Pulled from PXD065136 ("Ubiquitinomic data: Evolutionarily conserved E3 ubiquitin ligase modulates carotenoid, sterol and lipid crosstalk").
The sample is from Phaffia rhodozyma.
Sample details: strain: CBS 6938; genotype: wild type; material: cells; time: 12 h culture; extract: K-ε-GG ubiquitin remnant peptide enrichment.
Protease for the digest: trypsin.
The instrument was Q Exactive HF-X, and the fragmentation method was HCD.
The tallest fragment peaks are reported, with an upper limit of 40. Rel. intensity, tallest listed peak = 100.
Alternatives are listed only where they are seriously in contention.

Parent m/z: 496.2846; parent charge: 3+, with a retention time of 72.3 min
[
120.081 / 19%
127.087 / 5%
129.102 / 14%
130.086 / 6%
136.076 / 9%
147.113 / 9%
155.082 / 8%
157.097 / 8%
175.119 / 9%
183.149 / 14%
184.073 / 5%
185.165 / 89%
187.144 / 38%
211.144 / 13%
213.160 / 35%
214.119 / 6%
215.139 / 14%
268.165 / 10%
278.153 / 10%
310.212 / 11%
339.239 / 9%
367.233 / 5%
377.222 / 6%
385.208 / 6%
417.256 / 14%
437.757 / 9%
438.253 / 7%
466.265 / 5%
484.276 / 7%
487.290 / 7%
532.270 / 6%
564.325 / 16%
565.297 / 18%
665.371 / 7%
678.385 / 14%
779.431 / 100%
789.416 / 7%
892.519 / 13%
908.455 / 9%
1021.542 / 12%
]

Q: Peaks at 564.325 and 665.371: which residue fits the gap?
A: The gap comes to 101.046. The residue that fits is threonine (T), residue mass 101.048.

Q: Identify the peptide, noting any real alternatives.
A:
- VGPLVLENTFK[GG]R, confident

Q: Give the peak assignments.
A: 175.119: y1, 417.256: y2, 564.325: y3, 665.371: y4, 908.455: y6, 1021.542: y7, 157.097: b2, 367.233: b4, 129.102: a2, 339.239: a4, 268.165: internal-GPL, 310.212: internal-PLV, 120.081: imm. F
Probable co-eluting peptide: VLTLSTVMK (2+), giving 147.113: y1, 213.160: b2, 278.153: y2, 377.222: y3, 565.297: y5, 678.385: y6, 779.431: y7, 892.519: y8